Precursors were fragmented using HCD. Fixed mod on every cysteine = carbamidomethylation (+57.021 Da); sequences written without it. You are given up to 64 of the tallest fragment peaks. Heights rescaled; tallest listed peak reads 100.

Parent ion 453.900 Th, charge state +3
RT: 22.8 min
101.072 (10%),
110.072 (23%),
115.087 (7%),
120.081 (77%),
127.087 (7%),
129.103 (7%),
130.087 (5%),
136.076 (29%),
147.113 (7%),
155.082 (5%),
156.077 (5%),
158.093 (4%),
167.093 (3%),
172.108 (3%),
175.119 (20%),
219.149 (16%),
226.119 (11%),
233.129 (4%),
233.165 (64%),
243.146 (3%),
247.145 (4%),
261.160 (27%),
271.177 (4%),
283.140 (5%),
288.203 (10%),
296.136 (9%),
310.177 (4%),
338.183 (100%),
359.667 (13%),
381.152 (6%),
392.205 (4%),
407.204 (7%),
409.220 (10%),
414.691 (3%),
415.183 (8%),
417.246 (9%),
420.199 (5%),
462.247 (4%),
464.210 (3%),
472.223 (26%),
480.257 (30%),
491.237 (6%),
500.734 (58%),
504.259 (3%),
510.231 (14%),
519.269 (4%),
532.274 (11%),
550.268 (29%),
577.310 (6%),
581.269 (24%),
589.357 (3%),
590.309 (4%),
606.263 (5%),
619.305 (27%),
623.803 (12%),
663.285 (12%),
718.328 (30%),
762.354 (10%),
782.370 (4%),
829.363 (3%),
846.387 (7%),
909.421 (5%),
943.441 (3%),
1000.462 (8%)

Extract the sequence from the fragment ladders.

Precursor at m/z 453.900 and 3+, hence neutral mass 1358.678 Da.

y ladder from the C-terminus, baseline water + proton = 19.018:
y1 175.119: +156.101 = R
y2 338.183: +163.064 = Y
y4 510.231: +172.048 = a gap, perhaps D + G
y5 581.269: +71.038 = A
y6 718.328: +137.059 = H
y7 846.387: +128.059 = Q
y8 943.441: +97.054 = P
y9 1000.462: +57.021 = G
Step from the last y ion to MH+: 359.22 = a gap, not read here

Reading from the N-terminal end, the b series starts at a proton (1.007):
b2 261.160: +260.153 = a gap, perhaps F + L/I
b? 417.246: +156.086 = a gap, perhaps R, or G + V

Joining the ladders at b 261.160 and y 1000.462: 99.07 = V

Putting the steps together: [260.153]VGPQHA[172.048]YR. This is not a full sequence.

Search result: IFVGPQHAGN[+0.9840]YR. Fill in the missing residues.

- IF: calculated 260.152, observed 260.153
- GN[+0.9840]: calculated 172.048, observed 172.048
Calculated mass 1358.673 Da; observed 1358.678 Da.

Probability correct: 99%
Peak assignments:
- imm(Q), 101.072
- imm(H), 110.072
- imm(F), 120.081
- internal-GP-CO, 127.087
- imm(Y), 136.076
- internal-GP, 155.082
- y1-NH3, 158.093
- y1, 175.119
- internal-FV-CO, 219.149
- internal-PQ, 226.119
- a2, 233.165
- internal-FV, 247.145
- b2, 261.160
- internal-GPQ, 283.140
- y2, 338.183
- y6^2, 359.667
- internal-HAGN[+0.9840], 381.152
- y7-NH3^2, 415.183
- b4, 417.246
- internal-GPQH, 420.199
- y8^2, 472.223
- internal-PQHAG, 491.237
- y9^2, 500.734
- y4, 510.231
- y10^2, 550.268
- y5, 581.269
- internal-PQHAGN[+0.9840], 606.263
- y11^2, 623.803
- y6, 718.328
- y7-NH3, 829.363
- y7, 846.387
- y8, 943.441
- y9, 1000.462